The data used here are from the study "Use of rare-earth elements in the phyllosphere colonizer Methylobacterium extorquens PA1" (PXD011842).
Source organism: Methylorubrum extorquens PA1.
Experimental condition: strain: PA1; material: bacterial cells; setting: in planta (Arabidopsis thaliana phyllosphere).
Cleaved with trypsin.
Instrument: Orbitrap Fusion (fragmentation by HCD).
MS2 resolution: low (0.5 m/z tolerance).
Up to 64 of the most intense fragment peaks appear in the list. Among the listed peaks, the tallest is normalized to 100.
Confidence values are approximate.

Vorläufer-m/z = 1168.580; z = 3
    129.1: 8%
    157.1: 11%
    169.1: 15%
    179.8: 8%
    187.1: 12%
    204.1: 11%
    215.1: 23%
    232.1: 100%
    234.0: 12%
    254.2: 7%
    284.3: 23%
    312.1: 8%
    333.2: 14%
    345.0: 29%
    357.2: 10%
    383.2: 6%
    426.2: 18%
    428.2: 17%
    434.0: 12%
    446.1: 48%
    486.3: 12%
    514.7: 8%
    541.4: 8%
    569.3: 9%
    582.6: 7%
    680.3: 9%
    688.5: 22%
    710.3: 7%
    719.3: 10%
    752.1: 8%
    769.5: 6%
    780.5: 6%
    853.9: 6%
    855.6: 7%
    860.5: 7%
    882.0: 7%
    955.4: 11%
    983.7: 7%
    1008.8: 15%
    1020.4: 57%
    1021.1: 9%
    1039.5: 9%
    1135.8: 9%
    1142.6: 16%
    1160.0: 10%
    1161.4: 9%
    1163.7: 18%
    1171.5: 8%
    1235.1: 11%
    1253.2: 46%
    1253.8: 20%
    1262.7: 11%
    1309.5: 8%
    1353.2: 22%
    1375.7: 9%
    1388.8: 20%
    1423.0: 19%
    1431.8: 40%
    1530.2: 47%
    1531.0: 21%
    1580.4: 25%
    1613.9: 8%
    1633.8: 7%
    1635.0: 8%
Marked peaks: 855.6 = y7 | 1163.7 = y10 +GNH | 1375.7 = y12 +PD | 688.5 = y12^2 | 1160.0 = y21^2 | 1431.8 = y27^2 | 1530.2 = y29^2 +PV | 1020.4 = y29^3 | 1580.4 = y30^2 +T | 232.1 = b2 +AC(+57.02) | 345.0 = b3 +I | 446.1 = b4 +T | 1171.5 = b23^2 | 157.1 = y1-18 | 204.1 = a2 | 428.2 = b4-18 or y7^2 | 1039.5 = b11-18 or y19^2
Peptide call: AC(+57.02)ITPVSAAEGQEITTIEGLSPDGNHPVQVAWR
ID confidence: 0.90
Modified residues: carbamidomethylation on C2; Intensity explained: 45%; Bond coverage: 8 of 32; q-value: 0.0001; Observed mass: 3502.718 Da